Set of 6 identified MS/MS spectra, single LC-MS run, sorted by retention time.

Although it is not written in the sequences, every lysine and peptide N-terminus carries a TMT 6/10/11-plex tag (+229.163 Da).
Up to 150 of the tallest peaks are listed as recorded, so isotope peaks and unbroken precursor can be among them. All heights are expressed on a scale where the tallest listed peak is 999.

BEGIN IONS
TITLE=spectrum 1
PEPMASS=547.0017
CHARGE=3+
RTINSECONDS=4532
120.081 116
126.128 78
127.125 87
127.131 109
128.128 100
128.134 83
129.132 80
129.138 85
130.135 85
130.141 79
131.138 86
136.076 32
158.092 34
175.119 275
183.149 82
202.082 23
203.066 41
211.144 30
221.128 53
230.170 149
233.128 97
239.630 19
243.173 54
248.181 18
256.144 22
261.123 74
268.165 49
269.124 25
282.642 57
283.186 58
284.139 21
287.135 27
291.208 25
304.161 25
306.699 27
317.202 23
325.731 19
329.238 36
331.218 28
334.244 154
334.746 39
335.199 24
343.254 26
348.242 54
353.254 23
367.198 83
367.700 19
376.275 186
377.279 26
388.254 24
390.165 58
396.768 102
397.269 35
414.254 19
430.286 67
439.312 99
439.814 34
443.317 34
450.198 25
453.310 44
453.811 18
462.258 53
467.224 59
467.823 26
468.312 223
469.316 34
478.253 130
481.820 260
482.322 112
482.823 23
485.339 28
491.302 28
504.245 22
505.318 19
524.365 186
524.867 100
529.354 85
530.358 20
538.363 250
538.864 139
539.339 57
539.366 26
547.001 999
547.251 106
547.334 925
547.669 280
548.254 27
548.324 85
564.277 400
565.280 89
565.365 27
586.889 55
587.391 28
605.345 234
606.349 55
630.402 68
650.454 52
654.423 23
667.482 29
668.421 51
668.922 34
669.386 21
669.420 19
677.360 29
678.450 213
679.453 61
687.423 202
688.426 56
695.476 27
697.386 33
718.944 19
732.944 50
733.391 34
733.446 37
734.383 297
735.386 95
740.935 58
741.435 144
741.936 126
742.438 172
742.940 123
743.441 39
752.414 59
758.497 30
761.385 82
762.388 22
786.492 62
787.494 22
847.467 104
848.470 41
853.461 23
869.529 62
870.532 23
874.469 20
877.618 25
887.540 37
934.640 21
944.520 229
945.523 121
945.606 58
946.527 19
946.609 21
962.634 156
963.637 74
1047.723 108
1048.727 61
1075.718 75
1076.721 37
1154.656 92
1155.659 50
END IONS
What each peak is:
175.119 → y1 +R
304.161 → y2 +E
467.224 → y3 +Y
564.277 → y4 +P
282.642 → y4^2+
677.360 → y5 +I
734.383 → y6 +G
847.467 → y7 +I
944.520 → y8 +P
1154.656 → y10 +PL
329.238 → b1 +V
485.339 → b2 +R
243.173 → b2^2+
695.476 → b4 +PL
348.242 → b4^2+
396.768 → b5^2+ +P
453.310 → b6^2+ +I
962.634 → b7 +G
481.820 → b7^2+
1075.718 → b8 +I
538.363 → b8^2+
586.889 → b9^2+ +P
668.421 → b10^2+ +Y
732.944 → b11^2+ +E
158.092 → y1-NH3
287.135 → y2-NH3
450.198 → y3-NH3
468.312 → b2-NH3
565.365 → b3-NH3
283.186 → b3-NH3^2+
678.450 → b4-NH3
388.254 → b5-NH3^2+
945.606 → b7-NH3
529.354 → b8-H2O^2+
667.482 → a4
934.640 → a7
1047.723 → a8
547.001 → parent^3+
183.149 → internal PL-CO
211.144 → internal PL
233.128 → internal PY-CO
261.123 → internal PY
268.165 → internal PIG
390.165 → internal PYE
136.076 → imm Y
230.170 → tag ion
126.128 → reporter
127.125 → reporter
127.131 → reporter
128.128 → reporter
128.134 → reporter
129.132 → reporter
129.138 → reporter
130.135 → reporter
130.141 → reporter
131.138 → reporter
397.269 → b5^2+ 13C
453.811 → b6^2+ 13C
469.316 → b2-NH3 13C
482.322 → b7^2+ 13C
482.823 → b7^2+ 13C2
538.864 → b8^2+ 13C
539.366 → b8^2+ 13C2
547.334 → parent^3+ 13C
547.669 → parent^3+ 13C2
565.280 → y4 13C
587.391 → b9^2+ 13C
668.922 → b10^2+ 13C
669.420 → b10^2+ 13C2
679.453 → b4-NH3 13C
733.446 → b11^2+ 13C
735.386 → y6 13C
848.470 → y7 13C
945.523 → y8 13C
946.527 → y8 13C2
946.609 → b7-NH3 13C
963.637 → b7 13C
1048.727 → a8 13C
1076.721 → b8 13C
1155.659 → y10 13C
Potential peptides: {"VRPLPIGIPYER": "near certain"}
Intensity explained: 68%; Residues whose order the peaks leave open: P3-L4

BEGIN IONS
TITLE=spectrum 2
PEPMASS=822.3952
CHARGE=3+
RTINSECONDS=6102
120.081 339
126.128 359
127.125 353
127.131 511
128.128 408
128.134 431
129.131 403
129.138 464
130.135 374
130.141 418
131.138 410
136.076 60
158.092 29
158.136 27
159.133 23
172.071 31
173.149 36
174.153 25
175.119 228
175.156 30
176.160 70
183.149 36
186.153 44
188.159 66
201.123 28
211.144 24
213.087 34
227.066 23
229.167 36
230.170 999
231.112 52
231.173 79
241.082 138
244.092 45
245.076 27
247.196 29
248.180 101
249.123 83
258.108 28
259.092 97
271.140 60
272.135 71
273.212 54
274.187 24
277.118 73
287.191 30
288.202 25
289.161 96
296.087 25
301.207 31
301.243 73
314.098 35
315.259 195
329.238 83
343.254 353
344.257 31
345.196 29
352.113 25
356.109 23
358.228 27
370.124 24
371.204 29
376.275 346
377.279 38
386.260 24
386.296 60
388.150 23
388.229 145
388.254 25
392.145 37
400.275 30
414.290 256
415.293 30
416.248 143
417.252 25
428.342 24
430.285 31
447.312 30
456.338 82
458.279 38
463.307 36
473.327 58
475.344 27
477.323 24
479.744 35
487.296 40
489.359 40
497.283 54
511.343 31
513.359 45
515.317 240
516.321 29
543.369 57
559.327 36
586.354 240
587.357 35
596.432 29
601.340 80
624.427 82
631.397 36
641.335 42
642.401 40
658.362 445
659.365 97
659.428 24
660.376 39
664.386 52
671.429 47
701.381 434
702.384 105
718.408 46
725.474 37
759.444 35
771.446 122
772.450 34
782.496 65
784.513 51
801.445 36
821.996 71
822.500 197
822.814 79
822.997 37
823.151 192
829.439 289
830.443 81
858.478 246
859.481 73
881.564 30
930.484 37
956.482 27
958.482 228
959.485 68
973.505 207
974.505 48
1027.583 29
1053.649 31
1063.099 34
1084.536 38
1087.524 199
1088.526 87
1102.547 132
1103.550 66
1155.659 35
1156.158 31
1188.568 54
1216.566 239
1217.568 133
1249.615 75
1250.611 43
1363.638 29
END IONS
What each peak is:
175.119 → y1 +R
289.161 → y2 +N
388.229 → y3 +V
487.296 → y4 +V
601.340 → y5 +N
658.362 → y6 +G
771.446 → y7 +L
858.478 → y8 +S
973.505 → y9 +D
1102.547 → y10 +E
1249.615 → y11 +F
416.248 → b1 +W
515.317 → b2 +V
586.354 → b3 +A
701.381 → b4 +D
829.439 → b5 +Q
958.482 → b6 +E
1087.524 → b7 +E
1216.566 → b8 +E
1363.638 → b9 +F
158.092 → y1-NH3
272.135 → y2-NH3
371.204 → y3-NH3
641.335 → y6-NH3
956.482 → y9-NH3
1084.536 → y10-H2O
388.254 → a1
801.445 → a5
930.484 → a6
1188.568 → a8
172.071 → internal GN
201.123 → internal SL
227.066 → internal ED-H2O
241.082 → internal EE-H2O
244.092 → internal DQ
245.076 → internal ED
249.123 → internal EF-CO
258.108 → internal QE
259.092 → internal EE
271.140 → internal GNV
277.118 → internal EF
392.145 → internal FED
120.081 → imm F
230.170 → tag ion
126.128 → reporter
127.125 → reporter
127.131 → reporter
128.128 → reporter
128.134 → reporter
129.131 → reporter
129.138 → reporter
130.135 → reporter
130.141 → reporter
131.138 → reporter
231.173 → tag ion 13C
417.252 → b1 13C
516.321 → b2 13C
587.357 → b3 13C
659.365 → y6 13C
702.384 → b4 13C
772.450 → y7 13C
830.443 → b5 13C
859.481 → y8 13C
959.485 → b6 13C
974.505 → y9 13C
1088.526 → b7 13C
1103.550 → y10 13C
1217.568 → b8 13C
1250.611 → y11 13C
Potential peptides: {"WVADQEEEFEDSLGNVVNR": "near certain"}
Intensity explained: 71%; Residues whose order the peaks leave open: none

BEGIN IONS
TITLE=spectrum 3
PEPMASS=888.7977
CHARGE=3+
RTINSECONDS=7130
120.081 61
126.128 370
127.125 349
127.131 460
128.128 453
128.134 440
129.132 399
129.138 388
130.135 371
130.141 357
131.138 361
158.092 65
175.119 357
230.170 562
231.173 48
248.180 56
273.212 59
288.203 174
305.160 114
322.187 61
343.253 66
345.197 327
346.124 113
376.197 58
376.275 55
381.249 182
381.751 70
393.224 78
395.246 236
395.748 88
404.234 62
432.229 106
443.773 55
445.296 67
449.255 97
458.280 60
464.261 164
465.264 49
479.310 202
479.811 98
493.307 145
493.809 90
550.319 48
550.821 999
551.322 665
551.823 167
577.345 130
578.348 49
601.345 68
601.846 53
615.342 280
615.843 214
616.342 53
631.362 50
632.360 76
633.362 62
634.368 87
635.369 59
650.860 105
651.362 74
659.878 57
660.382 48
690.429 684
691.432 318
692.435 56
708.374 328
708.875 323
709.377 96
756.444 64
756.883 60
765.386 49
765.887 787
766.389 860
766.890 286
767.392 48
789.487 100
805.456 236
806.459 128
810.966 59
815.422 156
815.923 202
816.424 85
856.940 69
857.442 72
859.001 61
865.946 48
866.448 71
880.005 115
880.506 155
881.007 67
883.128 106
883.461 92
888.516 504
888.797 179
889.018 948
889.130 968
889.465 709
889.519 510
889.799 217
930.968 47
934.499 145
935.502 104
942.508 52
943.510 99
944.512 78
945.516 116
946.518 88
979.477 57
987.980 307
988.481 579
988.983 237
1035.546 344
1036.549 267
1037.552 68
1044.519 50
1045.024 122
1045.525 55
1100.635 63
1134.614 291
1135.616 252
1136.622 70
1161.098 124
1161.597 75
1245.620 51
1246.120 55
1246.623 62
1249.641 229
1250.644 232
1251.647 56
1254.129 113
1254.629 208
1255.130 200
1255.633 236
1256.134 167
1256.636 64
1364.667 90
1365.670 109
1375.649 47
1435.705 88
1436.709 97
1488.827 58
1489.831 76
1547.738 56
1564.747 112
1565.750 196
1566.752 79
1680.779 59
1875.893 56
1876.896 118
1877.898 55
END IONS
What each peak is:
175.119 → y1 +R
322.187 → y2 +F
393.224 → y3 +A
464.261 → y4 +A
577.345 → y5 +I
690.429 → y6 +L
805.456 → y7 +D
934.499 → y8 +E
1035.546 → y9 +T
1134.614 → y10 +V
1249.641 → y11 +D
1364.667 → y12 +D
1435.705 → y13 +A
1564.747 → y14 +E
1875.893 → y17 +PVD
345.197 → b1 +D
432.229 → b2 +S
789.487 → b3 +K
395.246 → b3^2+
443.773 → b4^2+ +P
493.307 → b5^2+ +V
1100.635 → b6 +D
550.821 → b6^2+
615.342 → b7^2+ +E
650.860 → b8^2+ +A
708.374 → b9^2+ +D
765.887 → b10^2+ +D
815.422 → b11^2+ +V
865.946 → b12^2+ +T
987.980 → b14^2+ +ED
1044.519 → b15^2+ +L
158.092 → y1-NH3
305.160 → y2-NH3
376.197 → y3-NH3
756.883 → b10-H2O^2+
856.940 → b12-H2O^2+
404.234 → a2
883.128 → parent-NH3^3+
888.797 → parent^3+
346.124 → internal TED
445.296 → internal SK
120.081 → imm F
230.170 → tag ion
126.128 → reporter
127.125 → reporter
127.131 → reporter
128.128 → reporter
128.134 → reporter
129.132 → reporter
129.138 → reporter
130.135 → reporter
130.141 → reporter
131.138 → reporter
231.173 → tag ion 13C
395.748 → b3^2+ 13C
465.264 → y4 13C
493.809 → b5^2+ 13C
551.322 → b6^2+ 13C
551.823 → b6^2+ 13C2
578.348 → y5 13C
615.843 → b7^2+ 13C
616.342 → b7^2+ 13C2
651.362 → b8^2+ 13C
691.432 → y6 13C
692.435 → y6 13C2
708.875 → b9^2+ 13C
709.377 → b9^2+ 13C2
766.389 → b10^2+ 13C
766.890 → b10^2+ 13C2
767.392 → b10^2+ 13C3
806.459 → y7 13C
815.923 → b11^2+ 13C
816.424 → b11^2+ 13C2
857.442 → b12-H2O^2+ 13C
866.448 → b12^2+ 13C
883.461 → parent-NH3^3+ 13C
935.502 → y8 13C
988.481 → b14^2+ 13C
988.983 → b14^2+ 13C2
1036.549 → y9 13C
1037.552 → y9 13C2
1045.024 → b15^2+ 13C
1045.525 → b15^2+ 13C2
1135.616 → y10 13C
1136.622 → y10 13C2
1250.644 → y11 13C
1251.647 → y11 13C2
1365.670 → y12 13C
1436.709 → y13 13C
1565.750 → y14 13C
1566.752 → y14 13C2
1876.896 → y17 13C
1877.898 → y17 13C2
Potential peptides: {"DSKPVDEADDVTEDLIAAFR": "near certain"}
Intensity explained: 70%; Residues whose order the peaks leave open: none

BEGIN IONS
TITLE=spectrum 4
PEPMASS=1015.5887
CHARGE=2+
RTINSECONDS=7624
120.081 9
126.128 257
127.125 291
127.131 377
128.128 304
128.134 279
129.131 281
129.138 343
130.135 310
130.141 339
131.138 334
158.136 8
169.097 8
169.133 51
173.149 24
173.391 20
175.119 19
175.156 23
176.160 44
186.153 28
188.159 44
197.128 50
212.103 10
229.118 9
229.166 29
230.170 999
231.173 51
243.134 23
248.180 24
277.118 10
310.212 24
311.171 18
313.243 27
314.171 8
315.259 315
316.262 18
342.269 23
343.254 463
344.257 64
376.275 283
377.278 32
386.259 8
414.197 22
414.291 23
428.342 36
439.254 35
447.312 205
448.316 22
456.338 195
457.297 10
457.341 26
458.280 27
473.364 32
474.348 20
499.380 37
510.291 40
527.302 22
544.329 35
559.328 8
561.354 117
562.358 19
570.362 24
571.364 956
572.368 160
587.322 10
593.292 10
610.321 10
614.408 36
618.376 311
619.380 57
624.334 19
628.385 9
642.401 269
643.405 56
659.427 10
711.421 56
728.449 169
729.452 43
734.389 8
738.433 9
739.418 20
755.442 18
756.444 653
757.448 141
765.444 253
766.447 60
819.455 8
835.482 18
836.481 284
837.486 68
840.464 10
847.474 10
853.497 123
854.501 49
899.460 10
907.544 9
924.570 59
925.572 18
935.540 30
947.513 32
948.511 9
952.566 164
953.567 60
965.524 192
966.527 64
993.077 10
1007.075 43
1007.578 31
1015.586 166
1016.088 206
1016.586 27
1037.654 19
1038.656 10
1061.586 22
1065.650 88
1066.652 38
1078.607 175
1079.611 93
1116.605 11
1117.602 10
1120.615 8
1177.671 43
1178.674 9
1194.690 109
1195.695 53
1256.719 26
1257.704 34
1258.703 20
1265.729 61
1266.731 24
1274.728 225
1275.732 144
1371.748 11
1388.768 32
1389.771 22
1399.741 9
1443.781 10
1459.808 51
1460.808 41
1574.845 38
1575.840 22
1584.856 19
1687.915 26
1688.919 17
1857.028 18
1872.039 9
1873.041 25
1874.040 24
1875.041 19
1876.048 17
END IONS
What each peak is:
376.275 → y1 +K
447.312 → y2 +A
561.354 → y3 +N
618.376 → y4 +G
765.444 → y5 +F
836.481 → y6 +A
965.524 → y7 +E
1078.607 → y8 +L
1177.671 → y9 +V
1274.728 → y10 +P
1388.768 → y11 +N
1459.808 → y12 +A
1574.845 → y13 +D
1687.915 → y14 +L
343.254 → b1 +I
456.338 → b2 +L
571.364 → b3 +D
642.401 → b4 +A
756.444 → b5 +N
853.497 → b6 +P
952.566 → b7 +V
1065.650 → b8 +L
1194.690 → b9 +E
1265.729 → b10 +A
544.329 → y3-NH3
819.455 → y6-NH3
947.513 → y7-H2O
1061.586 → y8-NH3
1256.719 → y10-H2O
1257.704 → y10-NH3
1371.748 → y11-NH3
738.433 → b5-H2O
739.418 → b5-NH3
835.482 → b6-H2O
935.540 → b7-NH3
315.259 → a1
428.342 → a2
614.408 → a4
728.449 → a5
924.570 → a7
1037.654 → a8
1007.075 → parent-NH3^2+
1015.586 → parent^2+
169.133 → internal PV-CO
197.128 → internal PV
212.103 → internal NP
229.118 → internal LD
243.134 → internal LE
310.212 → internal PVL
311.171 → internal NPV
314.171 → internal LEA
414.197 → internal LDAN
439.254 → internal PVLE
510.291 → internal PVLEA
120.081 → imm F
230.170 → tag ion
126.128 → reporter
127.125 → reporter
127.131 → reporter
128.128 → reporter
128.134 → reporter
129.131 → reporter
129.138 → reporter
130.135 → reporter
130.141 → reporter
131.138 → reporter
231.173 → tag ion 13C
316.262 → a1 13C
344.257 → b1 13C
377.278 → y1 13C
448.316 → y2 13C
457.341 → b2 13C
562.358 → y3 13C
572.368 → b3 13C
619.380 → y4 13C
643.405 → b4 13C
729.452 → a5 13C
757.448 → b5 13C
766.447 → y5 13C
837.486 → y6 13C
854.501 → b6 13C
925.572 → a7 13C
948.511 → y7-H2O 13C
953.567 → b7 13C
966.527 → y7 13C
1007.578 → parent-NH3^2+ 13C
1016.088 → parent^2+ 13C
1016.586 → parent^2+ 13C2
1038.656 → a8 13C
1066.652 → b8 13C
1079.611 → y8 13C
1178.674 → y9 13C
1195.695 → b9 13C
1258.703 → y10-NH3 13C
1266.731 → b10 13C
1275.732 → y10 13C
1389.771 → y11 13C
1460.808 → y12 13C
1575.840 → y13 13C
1688.919 → y14 13C
Potential peptides: {"ILDANPVLEAFGNAK": "near certain"}
Intensity explained: 93%; Residues whose order the peaks leave open: none

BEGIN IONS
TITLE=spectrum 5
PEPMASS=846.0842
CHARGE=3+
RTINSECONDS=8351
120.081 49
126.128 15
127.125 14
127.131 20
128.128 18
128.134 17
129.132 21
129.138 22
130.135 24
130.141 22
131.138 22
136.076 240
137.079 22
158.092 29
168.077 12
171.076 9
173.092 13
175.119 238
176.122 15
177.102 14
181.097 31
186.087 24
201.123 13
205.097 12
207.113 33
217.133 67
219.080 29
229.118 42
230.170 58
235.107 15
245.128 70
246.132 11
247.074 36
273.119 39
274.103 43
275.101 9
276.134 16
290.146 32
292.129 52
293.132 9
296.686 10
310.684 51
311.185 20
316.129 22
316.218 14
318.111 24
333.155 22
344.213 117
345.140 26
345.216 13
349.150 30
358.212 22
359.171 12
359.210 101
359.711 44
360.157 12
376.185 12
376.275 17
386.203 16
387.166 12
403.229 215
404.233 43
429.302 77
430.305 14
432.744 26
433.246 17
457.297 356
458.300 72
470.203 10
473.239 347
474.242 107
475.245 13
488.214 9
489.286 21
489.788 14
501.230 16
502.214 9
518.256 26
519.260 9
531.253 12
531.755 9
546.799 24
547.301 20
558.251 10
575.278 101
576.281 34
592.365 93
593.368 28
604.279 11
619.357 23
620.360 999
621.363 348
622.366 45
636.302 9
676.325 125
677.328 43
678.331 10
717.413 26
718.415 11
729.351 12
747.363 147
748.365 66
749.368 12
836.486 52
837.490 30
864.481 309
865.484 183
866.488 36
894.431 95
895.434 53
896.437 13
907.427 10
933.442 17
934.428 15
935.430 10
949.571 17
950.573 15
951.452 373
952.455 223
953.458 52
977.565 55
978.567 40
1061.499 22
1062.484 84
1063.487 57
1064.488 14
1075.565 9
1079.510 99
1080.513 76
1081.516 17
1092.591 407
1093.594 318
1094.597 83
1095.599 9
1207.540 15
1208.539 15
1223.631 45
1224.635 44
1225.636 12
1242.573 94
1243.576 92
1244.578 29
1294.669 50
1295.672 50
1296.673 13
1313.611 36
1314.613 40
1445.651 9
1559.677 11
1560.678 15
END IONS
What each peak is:
175.119 → y1 +R
290.146 → y2 +D
403.229 → y3 +I
518.256 → y4 +D
575.278 → y5 +G
676.325 → y6 +T
747.363 → y7 +A
894.431 → y8 +F
951.452 → y9 +G
1079.510 → y10 +Q
1242.573 → y11 +Y
1313.611 → y12 +A
1559.677 → y14 +DM
344.213 → b1 +N
457.297 → b2 +L
620.360 → b3 +Y
717.413 → b4 +P
864.481 → b5 +F
977.565 → b6 +I
1092.591 → b7 +D
1223.631 → b8 +M
1294.669 → b9 +A
158.092 → y1-NH3
273.119 → y2-NH3
386.203 → y3-NH3
501.230 → y4-NH3
558.251 → y5-NH3
729.351 → y7-H2O
933.442 → y9-H2O
934.428 → y9-NH3
1061.499 → y10-H2O
1062.484 → y10-NH3
531.253 → y10-H2O^2+
1075.565 → b7-NH3
316.218 → a1
429.302 → a2
592.365 → a3
836.486 → a5
949.571 → a6
173.092 → internal AT
177.102 → internal GF-CO
186.087 → internal QG
201.123 → internal ID-CO
205.097 → internal GF
207.113 → internal AY-CO
217.133 → internal PF-CO
219.080 → internal DM-CO
229.118 → internal ID
235.107 → internal AY
245.128 → internal PF
247.074 → internal DM
274.103 → internal TGD
276.134 → internal GFA
292.129 → internal YQ
318.111 → internal DMA
333.155 → internal QGF
345.140 → internal ATGD
349.150 → internal YQG
358.212 → internal PFI
360.157 → internal IDM
376.185 → internal FID
473.239 → internal PFID
604.279 → internal PFIDM
120.081 → imm F
136.076 → imm Y
230.170 → tag ion
126.128 → reporter
127.125 → reporter
127.131 → reporter
128.128 → reporter
128.134 → reporter
129.132 → reporter
129.138 → reporter
130.135 → reporter
130.141 → reporter
131.138 → reporter
137.079 → imm Y 13C
176.122 → y1 13C
246.132 → internal PF 13C
293.132 → internal YQ 13C
345.216 → b1 13C
404.233 → y3 13C
430.305 → a2 13C
458.300 → b2 13C
474.242 → internal PFID 13C
475.245 → internal PFID 13C2
519.260 → y4 13C
531.755 → y10-H2O^2+ 13C
576.281 → y5 13C
593.368 → a3 13C
621.363 → b3 13C
622.366 → b3 13C2
677.328 → y6 13C
678.331 → y6 13C2
718.415 → b4 13C
748.365 → y7 13C
749.368 → y7 13C2
837.490 → a5 13C
865.484 → b5 13C
866.488 → b5 13C2
895.434 → y8 13C
896.437 → y8 13C2
935.430 → y9-NH3 13C
950.573 → a6 13C
952.455 → y9 13C
953.458 → y9 13C2
978.567 → b6 13C
1063.487 → y10-NH3 13C
1064.488 → y10-NH3 13C2
1080.513 → y10 13C
1081.516 → y10 13C2
1093.594 → b7 13C
1094.597 → b7 13C2
1095.599 → b7 13C3
1224.635 → b8 13C
1225.636 → b8 13C2
1243.576 → y11 13C
1244.578 → y11 13C2
1295.672 → b9 13C
1296.673 → b9 13C2
1314.613 → y12 13C
1560.678 → y14 13C
Potential peptides: {"NLYPFIDMAYQGFATGDIDR": "near certain"}
Intensity explained: 94%; Residues whose order the peaks leave open: none

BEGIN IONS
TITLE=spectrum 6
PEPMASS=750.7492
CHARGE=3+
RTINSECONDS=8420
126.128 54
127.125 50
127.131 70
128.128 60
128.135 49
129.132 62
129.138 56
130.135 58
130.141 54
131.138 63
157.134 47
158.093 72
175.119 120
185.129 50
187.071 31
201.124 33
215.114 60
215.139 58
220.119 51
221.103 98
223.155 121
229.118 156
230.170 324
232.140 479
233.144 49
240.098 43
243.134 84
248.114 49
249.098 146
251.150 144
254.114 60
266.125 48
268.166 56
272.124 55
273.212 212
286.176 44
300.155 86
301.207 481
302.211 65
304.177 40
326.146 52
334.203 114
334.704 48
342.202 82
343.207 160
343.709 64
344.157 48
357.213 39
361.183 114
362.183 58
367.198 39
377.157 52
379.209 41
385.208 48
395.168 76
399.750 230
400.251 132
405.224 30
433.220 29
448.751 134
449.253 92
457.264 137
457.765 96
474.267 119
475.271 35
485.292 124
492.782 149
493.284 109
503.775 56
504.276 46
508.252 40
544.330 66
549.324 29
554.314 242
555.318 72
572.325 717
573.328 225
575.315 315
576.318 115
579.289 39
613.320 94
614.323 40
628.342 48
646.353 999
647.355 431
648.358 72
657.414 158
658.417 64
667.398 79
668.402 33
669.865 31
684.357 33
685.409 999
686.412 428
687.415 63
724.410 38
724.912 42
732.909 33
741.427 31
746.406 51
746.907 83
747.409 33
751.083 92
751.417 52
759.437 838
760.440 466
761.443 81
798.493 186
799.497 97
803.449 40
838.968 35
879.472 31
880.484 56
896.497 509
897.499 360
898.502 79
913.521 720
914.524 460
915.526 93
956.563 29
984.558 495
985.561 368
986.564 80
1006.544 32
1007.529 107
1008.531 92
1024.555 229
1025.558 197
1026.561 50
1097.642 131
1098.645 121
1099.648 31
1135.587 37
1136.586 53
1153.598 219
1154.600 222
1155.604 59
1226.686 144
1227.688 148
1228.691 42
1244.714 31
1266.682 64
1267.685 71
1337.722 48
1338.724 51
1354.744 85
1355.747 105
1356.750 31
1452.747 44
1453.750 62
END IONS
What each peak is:
175.119 → y1 +R
232.140 → y2 +G
361.183 → y3 +E
474.267 → y4 +L
575.315 → y5 +T
646.353 → y6 +A
759.437 → y7 +L
896.497 → y8 +H
448.751 → y8^2+
1024.555 → y9 +Q
1153.598 → y10 +E
1266.682 → y11 +L
1337.722 → y12 +A
1452.747 → y13 +D
301.207 → b1 +A
485.292 → b3 +PS
572.325 → b4 +S
685.409 → b5 +L
798.493 → b6 +L
913.521 → b7 +D
984.558 → b8 +A
1097.642 → b9 +L
1226.686 → b10 +E
1354.744 → b11 +Q
746.406 → b12^2+ +H
158.093 → y1-NH3
215.114 → y2-NH3
344.157 → y3-NH3
628.342 → y6-H2O
741.427 → y7-H2O
879.472 → y8-NH3
1006.544 → y9-H2O
1007.529 → y9-NH3
503.775 → y9-H2O^2+
1135.587 → y10-H2O
554.314 → b4-H2O
667.398 → b5-H2O
880.484 → b15-NH3^2+
273.212 → a1
544.330 → a4
657.414 → a5
956.563 → a8
157.134 → internal AL-CO
185.129 → internal AL
187.071 → internal DA
201.124 → internal SL
215.139 → internal TL
223.155 → internal HL-CO
229.118 → internal LD
243.134 → internal LE
251.150 → internal HL
254.114 → internal PSS-H2O
266.125 → internal QH
268.166 → internal LAT-H2O
272.124 → internal PSS
286.176 → internal LAT
300.155 → internal LDA
342.202 → internal LLD
377.157 → internal EQH-H2O
379.209 → internal QHL
385.208 → internal PSSL
395.168 → internal EQH
508.252 → internal LEQH
613.320 → internal PSSLLD
230.170 → tag ion
126.128 → reporter
127.125 → reporter
127.131 → reporter
128.128 → reporter
128.135 → reporter
129.132 → reporter
129.138 → reporter
130.135 → reporter
130.141 → reporter
131.138 → reporter
233.144 → y2 13C
302.211 → b1 13C
362.183 → y3 13C
449.253 → y8^2+ 13C
475.271 → y4 13C
504.276 → y9-H2O^2+ 13C
555.318 → b4-H2O 13C
573.328 → b4 13C
576.318 → y5 13C
614.323 → internal PSSLLD 13C
647.355 → y6 13C
648.358 → y6 13C2
658.417 → a5 13C
668.402 → b5-H2O 13C
686.412 → b5 13C
687.415 → b5 13C2
746.907 → b12^2+ 13C
747.409 → b12^2+ 13C2
760.440 → y7 13C
761.443 → y7 13C2
799.497 → b6 13C
897.499 → y8 13C
898.502 → y8 13C2
914.524 → b7 13C
915.526 → b7 13C2
985.561 → b8 13C
986.564 → b8 13C2
1008.531 → y9-NH3 13C
1025.558 → y9 13C
1026.561 → y9 13C2
1098.645 → b9 13C
1099.648 → b9 13C2
1154.600 → y10 13C
1155.604 → y10 13C2
1227.688 → b10 13C
1228.691 → b10 13C2
1267.685 → y11 13C
1338.724 → y12 13C
1355.747 → b11 13C
1356.750 → b11 13C2
1453.750 → y13 13C
Potential peptides: {"APSSLLDALEQHLATLEGR": "near certain"}
Intensity explained: 88%; Residues whose order the peaks leave open: P2-S3

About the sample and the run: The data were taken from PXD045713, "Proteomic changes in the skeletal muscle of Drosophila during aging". In terms of species, the sample is from Drosophila melanogaster. Sample conditions: run type: fraction series; strain: w1118; material: thorax (skeletal muscle), male; mixed conditions: age 1 week and 8 weeks; fraction: 6. enzyme=trypsin. Mass spectrometer: Orbitrap Fusion. Fragmentation method: HCD.